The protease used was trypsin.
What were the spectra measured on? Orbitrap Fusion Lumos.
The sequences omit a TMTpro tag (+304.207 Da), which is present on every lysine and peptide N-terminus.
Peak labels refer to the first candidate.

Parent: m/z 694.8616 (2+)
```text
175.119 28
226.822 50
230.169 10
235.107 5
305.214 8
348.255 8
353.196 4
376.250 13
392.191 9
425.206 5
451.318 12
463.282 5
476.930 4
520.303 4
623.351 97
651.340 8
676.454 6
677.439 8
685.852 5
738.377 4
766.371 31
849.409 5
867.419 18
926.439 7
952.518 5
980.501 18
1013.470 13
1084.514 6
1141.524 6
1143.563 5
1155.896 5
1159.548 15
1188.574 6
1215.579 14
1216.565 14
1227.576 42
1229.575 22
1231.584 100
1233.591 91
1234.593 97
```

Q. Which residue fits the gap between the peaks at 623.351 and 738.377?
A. Gap of 115.026 observed, consistent with residue mass 115.027 for aspartate (D).

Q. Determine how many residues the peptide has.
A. Number of residues: 10.

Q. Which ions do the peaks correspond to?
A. 175.12 (y1); 623.35 (y5); 738.38 (y6); 926.44 (y8); 1013.47 (y9); 376.25 (b1); 463.28 (b2); 520.30 (b3); 651.34 (b4); 766.37 (b5); 867.42 (b6); 980.50 (b7); 1143.56 (b8); 392.19 (y3-NH3); 849.41 (b6-H2O); 348.26 (a1); 685.85 (p-H2O(2+)); 305.21 (tag ion)

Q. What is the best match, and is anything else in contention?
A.
- ASGMDTLYAR (prob. 0.99)

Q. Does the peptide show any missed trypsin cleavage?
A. No missed cleavages.

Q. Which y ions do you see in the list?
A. y1, y5, y6, y8 and y9.

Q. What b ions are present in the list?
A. b1, b2, b3, b4, b5, b6, b7 and b8.

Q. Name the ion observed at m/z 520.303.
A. m/z 520.303 is assigned as b3, that is, the first 3 residues (ASG), charge 1+.